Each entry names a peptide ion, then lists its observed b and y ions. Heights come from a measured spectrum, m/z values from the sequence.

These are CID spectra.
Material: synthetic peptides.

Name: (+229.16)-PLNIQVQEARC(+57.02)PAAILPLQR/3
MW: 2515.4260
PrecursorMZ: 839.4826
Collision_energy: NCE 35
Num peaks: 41
327.223 12 b1
416.262 12 y3
440.307 83 b2
441.282 24 y8 2+
489.808 24 y9 2+
513.314 166 y4
554.350 214 b3
569.824 36 y10 2+
626.398 119 y5
647.874 48 y11 2+
667.434 143 b4
683.393 999 y12 2+
689.904 274 b10 2+
739.482 143 y6
747.914 83 y13 2+
769.919 202 b11 2+
795.493 274 b5
810.520 155 y7
811.943 202 y14 2+
818.446 440 b12 2+
853.964 119 b13 2+
861.478 95 y15 2+
881.557 71 y8
889.483 535 b14 2+
894.561 190 b6
925.507 202 y16 2+
946.025 749 b15 2+
978.609 500 y9
982.049 143 y17 2+
1002.567 714 b16 2+
1022.620 155 b7
1039.070 357 y18 2+
1051.093 36 b17 2+
1095.612 155 y19 2+
1107.635 131 b18 2+
1138.640 214 y10
1151.662 285 b8
1171.664 380 b19 2+
1222.699 71 b9
1365.778 24 y12
1378.800 12 b10

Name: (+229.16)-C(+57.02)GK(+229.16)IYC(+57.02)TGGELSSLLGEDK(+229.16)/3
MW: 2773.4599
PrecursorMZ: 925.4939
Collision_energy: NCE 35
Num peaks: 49
376.276 340 y1
390.201 30 b1
402.744 30 b3 2+
447.222 10 b2
459.286 50 b4 2+
491.303 130 y2
539.303 10 y8 2+
540.817 80 b5 2+
620.345 160 y3
660.366 10 y10 2+
671.357 110 b7 2+
677.367 689 y4
688.877 20 y11 2+
699.867 110 b8 2+
717.388 10 y12 2+
728.378 170 b9 2+
767.912 10 y13 2+
790.451 490 y5
792.899 999 b10 2+
804.480 90 b3
847.927 40 y14 2+
849.441 659 b11 2+
892.957 699 b12 2+
903.535 330 y6
917.564 30 b4
936.473 290 b13 2+
986.001 20 y16 2+
990.567 210 y7
993.015 490 b14 2+
1049.557 659 b15 2+
1077.599 360 y8
1080.628 60 b5
1142.589 190 b17 2+
1164.630 20 y17 2+
1190.683 140 y9
1193.140 60 y18 2+
1200.103 480 b18 2+
1240.658 30 b6
1319.726 20 y10
1341.706 20 b7
1376.747 30 y11
1398.727 10 b8
1433.769 40 y12
1455.749 10 b9
1534.816 30 y13
1584.792 30 b10
1694.847 30 y14
1697.875 10 b11
1857.910 10 y15

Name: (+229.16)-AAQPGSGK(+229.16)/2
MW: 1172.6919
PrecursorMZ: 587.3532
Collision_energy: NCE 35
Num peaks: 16
301.207 130 b1
337.705 20 y5 2+
372.244 220 b2
376.276 50 y1
401.735 20 y6 2+
433.297 70 y2
500.303 789 b3
520.329 50 y3
577.351 220 y4
597.356 10 b4
654.377 30 b5
674.403 999 y5
741.409 30 b6
798.431 10 b7
802.462 90 y6
873.499 130 y7

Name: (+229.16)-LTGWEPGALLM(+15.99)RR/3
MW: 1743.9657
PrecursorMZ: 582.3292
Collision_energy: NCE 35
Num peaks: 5
465.271 999 y8 2+
687.403 143 b4
701.867 143 y12 2+
785.934 143 b12 2+
816.445 785 b5

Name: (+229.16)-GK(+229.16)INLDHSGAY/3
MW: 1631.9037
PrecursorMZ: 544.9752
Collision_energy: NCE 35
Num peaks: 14
182.081 87 y1
253.118 87 y2
310.140 43 y3
379.270 43 b3 2+
397.172 130 y4
436.292 434 b4 2+
492.834 87 b5 2+
534.231 261 y5
550.347 999 b6 2+
618.877 782 b7 2+
649.258 87 y6
662.393 304 b8 2+
690.904 174 b9 2+
726.422 304 b10 2+

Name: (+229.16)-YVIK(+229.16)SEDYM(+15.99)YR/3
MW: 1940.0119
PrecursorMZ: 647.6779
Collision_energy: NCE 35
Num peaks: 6
481.826 333 b4 2+
589.863 999 b6 2+
728.908 666 b8 2+
802.426 999 b9 2+
883.957 666 b10 2+
892.351 999 y6

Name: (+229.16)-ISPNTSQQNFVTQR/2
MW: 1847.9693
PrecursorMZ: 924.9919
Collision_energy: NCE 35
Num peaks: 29
303.178 10 y2
343.254 390 b1
404.225 80 y3
430.286 509 b2
446.735 20 y7 2+
503.294 140 y4
554.281 20 y9 2+
641.382 180 b4
650.362 180 y5
661.826 30 y11 2+
710.352 70 y12 2+
742.430 120 b5
753.868 80 y13 2+
764.405 150 y6
829.462 220 b6
892.464 430 y7
957.520 160 b7
1020.522 100 y8
1085.579 260 b8
1107.554 250 y9
1199.622 120 b9
1208.602 210 y10
1322.645 100 y11
1346.690 270 b10
1419.698 939 y12
1445.759 210 b11
1506.729 999 y13
1546.806 40 b12
1674.865 90 b13

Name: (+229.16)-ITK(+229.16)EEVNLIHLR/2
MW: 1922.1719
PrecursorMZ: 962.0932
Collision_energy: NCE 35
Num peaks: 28
343.254 70 b1
425.262 160 y3
444.302 40 b2
538.346 140 y4
579.860 10 b6 2+
636.882 240 b7 2+
651.430 120 y5
693.424 390 b8 2+
740.446 140 y10 2+
749.966 360 b9 2+
765.473 120 y6
790.970 450 y11 2+
801.560 160 b3
818.495 470 b10 2+
864.541 360 y7
875.037 460 b11 2+
930.602 999 b4
993.584 350 y8
1059.645 330 b5
1122.627 220 y9
1158.714 120 b6
1272.756 190 b7
1385.840 270 b8
1479.885 100 y10
1498.925 519 b9
1580.932 390 y11
1635.983 140 b10
1749.068 270 b11

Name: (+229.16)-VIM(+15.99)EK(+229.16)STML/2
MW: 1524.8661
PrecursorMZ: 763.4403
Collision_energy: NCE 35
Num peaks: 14
329.239 513 b1
442.323 351 b2
538.333 175 b5 2+
581.849 135 b6 2+
589.358 81 b3
599.325 40 y8 2+
632.373 837 b7 2+
697.893 999 b8 2+
718.401 189 b4
808.480 391 y5
937.523 162 y6
1075.659 13 b5
1084.558 216 y7
1197.642 297 y8